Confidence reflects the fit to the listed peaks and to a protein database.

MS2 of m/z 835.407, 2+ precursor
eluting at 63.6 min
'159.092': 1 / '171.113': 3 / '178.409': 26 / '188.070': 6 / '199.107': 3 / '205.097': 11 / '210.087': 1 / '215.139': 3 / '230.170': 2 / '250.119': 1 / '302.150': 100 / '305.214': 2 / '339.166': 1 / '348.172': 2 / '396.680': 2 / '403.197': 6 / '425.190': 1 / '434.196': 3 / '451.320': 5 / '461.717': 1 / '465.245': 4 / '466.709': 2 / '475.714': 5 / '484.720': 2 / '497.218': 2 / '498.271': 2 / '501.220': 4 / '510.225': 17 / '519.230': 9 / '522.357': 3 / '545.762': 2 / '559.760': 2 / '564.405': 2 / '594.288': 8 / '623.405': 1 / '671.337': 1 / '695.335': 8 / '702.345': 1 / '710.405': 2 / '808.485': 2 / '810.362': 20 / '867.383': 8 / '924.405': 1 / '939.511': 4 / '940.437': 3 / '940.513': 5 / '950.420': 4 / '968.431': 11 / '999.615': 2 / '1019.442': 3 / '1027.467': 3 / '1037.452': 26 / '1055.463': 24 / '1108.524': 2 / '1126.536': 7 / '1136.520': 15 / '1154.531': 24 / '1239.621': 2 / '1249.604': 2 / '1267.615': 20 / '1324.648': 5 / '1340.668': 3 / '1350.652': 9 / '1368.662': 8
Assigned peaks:
ion	m/z
y1 +W	205.097
y2 +P	302.150
y3 +T	403.197
b1 +[TMTpro]-C[Carbamidomethyl]	465.245
b2 +E	594.288
b3 +T	695.335
b4 +D	810.362
b5 +G	867.383
b6 +T	968.431
b7 +S	1055.463
b8 +V	1154.531
b9 +L	1267.615
b10 +T	1368.662
y4-H2O	498.271
b6-H2O	950.420
b7-H2O	1037.452
b8-H2O	1136.520
b9-H2O	1249.604
b10-H2O	1350.652
a6	940.437
a7	1027.467
a8	1126.536
a9	1239.621
a10	1340.668
int. TP-CO	171.113
int. TP	199.107
int. LT	215.139
W immonium	159.092
intact tag	305.214
Peptide matches:
#1 [TMTpro]-C[Carbamidomethyl]ETDGTSVLTPW	99%
Intensity explained: 72%
Bond coverage: 11 of 11
Order not shown by the fragments: none

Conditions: The material is from Homo sapiens. Conditions of this sample: strain: HCT116; material: cell lysate; extract: soluble fraction after 48-58 °C heat gradient; multiplexed treatments: water control, O-acetyl-ADP-ribose, ADP-ribose, nicotinamide, NAD, AMP (1 mM each). Enzyme used for proteolysis: trypsin. Instrument: Orbitrap Fusion Lumos (fragmentation by HCD).